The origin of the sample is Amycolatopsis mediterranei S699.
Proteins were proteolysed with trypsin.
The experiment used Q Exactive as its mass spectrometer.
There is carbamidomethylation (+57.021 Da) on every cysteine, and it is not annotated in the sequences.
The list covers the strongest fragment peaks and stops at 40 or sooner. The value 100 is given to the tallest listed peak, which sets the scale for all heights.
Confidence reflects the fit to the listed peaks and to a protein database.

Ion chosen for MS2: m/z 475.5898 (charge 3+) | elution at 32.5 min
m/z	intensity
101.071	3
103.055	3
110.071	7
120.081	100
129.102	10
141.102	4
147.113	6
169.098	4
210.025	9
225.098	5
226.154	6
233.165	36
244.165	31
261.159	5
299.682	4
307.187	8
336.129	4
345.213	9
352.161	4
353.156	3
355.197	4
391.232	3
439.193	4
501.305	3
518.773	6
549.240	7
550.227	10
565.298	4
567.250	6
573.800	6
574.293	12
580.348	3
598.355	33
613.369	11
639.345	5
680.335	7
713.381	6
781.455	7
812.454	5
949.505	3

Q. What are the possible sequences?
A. FLQSHVDPGVTPK 99%

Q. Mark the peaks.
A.
101.071  immonium Q
110.071  immonium H
120.081  immonium F
129.102  y1-H2O
147.113  y1
225.098  int(SH)
226.154  y2-H2O
233.165  a2
244.165  y2
261.159  b2
299.682  y6++
345.213  y3
352.161  int(HVD)
353.156  int(QSH)
355.197  int(PGVT)
439.193  int(SHVD)
501.305  y5
518.773  y10++
573.800  y11-H2O++
574.293  y11-NH3++
580.348  y6-H2O
598.355  y6
639.345  y12++
713.381  y7
812.454  y8
949.505  y9